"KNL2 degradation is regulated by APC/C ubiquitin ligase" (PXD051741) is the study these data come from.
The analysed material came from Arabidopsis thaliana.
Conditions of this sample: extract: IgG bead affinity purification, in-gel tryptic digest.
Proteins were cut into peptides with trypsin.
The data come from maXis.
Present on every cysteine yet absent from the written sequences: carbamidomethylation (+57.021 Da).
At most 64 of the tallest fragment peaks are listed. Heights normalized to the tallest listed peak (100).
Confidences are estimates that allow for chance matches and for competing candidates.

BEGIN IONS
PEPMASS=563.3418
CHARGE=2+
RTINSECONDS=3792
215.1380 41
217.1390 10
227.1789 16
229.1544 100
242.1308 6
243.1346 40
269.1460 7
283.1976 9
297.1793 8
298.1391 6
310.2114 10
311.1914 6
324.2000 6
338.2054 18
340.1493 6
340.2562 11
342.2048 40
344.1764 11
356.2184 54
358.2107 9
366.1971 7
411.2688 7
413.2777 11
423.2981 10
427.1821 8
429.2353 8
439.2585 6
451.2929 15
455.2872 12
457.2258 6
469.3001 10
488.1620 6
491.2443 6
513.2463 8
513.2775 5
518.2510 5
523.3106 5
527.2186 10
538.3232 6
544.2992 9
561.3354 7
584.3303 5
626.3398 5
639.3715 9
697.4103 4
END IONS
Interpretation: ELLLLDVTPL (99%)
Calculated mass: 1124.6693 Da
Mass error: -0.2 ppm
Backbone bonds with an ion: 6 of 9
Fragment matches: 215.1380: a2; 229.1544: y2; 243.1346: b2; 338.2054: b3-H2O; 342.2048: int. LLD; 356.2184: b3; 429.2353: int. LDVT; 451.2929: b4-H2O; 455.2872: int. LLLD; 469.3001: b4; 544.2992: y5; 639.3715: y6-H2O; 697.4103: b6